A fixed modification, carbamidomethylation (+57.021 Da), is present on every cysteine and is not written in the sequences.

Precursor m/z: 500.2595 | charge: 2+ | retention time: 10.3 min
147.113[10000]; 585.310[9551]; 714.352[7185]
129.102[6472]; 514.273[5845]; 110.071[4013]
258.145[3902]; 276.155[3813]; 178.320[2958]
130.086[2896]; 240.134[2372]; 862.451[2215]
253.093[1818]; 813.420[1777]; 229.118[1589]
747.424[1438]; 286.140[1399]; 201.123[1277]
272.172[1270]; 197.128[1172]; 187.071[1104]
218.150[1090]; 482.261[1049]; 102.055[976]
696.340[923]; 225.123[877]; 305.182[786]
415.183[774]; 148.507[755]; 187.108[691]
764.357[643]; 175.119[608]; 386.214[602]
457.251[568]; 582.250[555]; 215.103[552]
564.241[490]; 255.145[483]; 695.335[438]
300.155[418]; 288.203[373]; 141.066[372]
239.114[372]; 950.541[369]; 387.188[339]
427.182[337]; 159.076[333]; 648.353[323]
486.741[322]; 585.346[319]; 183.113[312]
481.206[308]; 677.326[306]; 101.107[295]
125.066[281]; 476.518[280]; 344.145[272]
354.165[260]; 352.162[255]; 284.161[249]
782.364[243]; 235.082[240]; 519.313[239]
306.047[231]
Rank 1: HDVETLSAK
Reliability: 99%
Modifications: none | Formula: C42H70N12O16 | Monoisotopic mass: 998.5033 Da | Precursor mass error: +1.2 ppm | Intensity explained: 40% | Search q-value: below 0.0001 | Measured neutral mass: 998.504 Da
Matched peaks: y1 at 147.11; y2 at 218.15; y3 at 305.18; y5 at 519.31; y6 at 648.35; y7 at 747.42; y8 at 862.45; b2 at 253.09; b3 at 352.16; b4 at 481.21; b5 at 582.25; b6 at 695.34; b7 at 782.36; y1-H2O at 129.10; y1-NH3 at 130.09; y2-NH3 at 201.12; b2-H2O at 235.08; b5-H2O at 564.24; b6-H2O at 677.33; b7-H2O at 764.36; int DVE at 344.15; Imm-K at 101.11; Imm-E at 102.06; Imm-H at 110.07

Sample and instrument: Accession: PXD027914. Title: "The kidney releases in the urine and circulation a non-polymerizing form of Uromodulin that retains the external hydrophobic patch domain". Sample conditions: organism: Homo sapiens; method: Orbitrap Fusion Lumos, trypsin digest, EThcD. The peptides result from digestion with trypsin. Spectra were acquired by HCD fragmentation.